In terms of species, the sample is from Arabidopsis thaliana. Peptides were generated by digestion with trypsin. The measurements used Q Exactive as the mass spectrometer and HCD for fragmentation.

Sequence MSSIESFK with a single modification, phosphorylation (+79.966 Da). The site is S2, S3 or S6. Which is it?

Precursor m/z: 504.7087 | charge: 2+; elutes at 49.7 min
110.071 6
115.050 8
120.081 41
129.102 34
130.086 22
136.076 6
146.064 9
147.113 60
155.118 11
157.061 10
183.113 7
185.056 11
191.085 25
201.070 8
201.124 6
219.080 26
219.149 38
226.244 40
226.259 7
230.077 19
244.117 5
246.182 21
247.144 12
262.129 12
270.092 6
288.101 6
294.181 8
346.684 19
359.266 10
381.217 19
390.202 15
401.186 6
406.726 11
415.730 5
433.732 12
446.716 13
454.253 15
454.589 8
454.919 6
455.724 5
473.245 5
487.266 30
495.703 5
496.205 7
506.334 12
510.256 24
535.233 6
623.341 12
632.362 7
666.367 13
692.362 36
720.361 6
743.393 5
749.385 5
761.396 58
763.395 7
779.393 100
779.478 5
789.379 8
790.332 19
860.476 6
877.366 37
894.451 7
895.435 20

site: S3 | peptide: MSS(ph)IESFK. When tested against b(2) at 219.080 and y(6) at 790.332, the placement at S3 holds and the placement at S2 does not. y(3) at 381.217, y(4) at 510.256 and y(5) at 623.341 will fit S3 but will not fit S6.

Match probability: 99%
Assignments: 779.393: y(7)-H3PO4, 147.113: y(1), 120.081: imm(F), 877.366: y(7), 692.362: y(6)-H3PO4, 129.102: y(1)-H2O, 219.080: b(2), 191.085: a(2), 510.256: y(4), 130.086: y(1)-NH3, 346.684: y(6)-H3PO4^2+, 790.332: y(6), 381.217: y(3), 390.202: y(7)-H3PO4^2+, 623.341: y(5), 201.070: b(2)-H2O, 294.181: y(2), 496.205: precursor-H2O^2+ iso1, 288.101: b(3)-H3PO4, 401.186: b(4)-H3PO4, 495.703: precursor-H2O^2+, 455.724: precursor-H3PO4^2+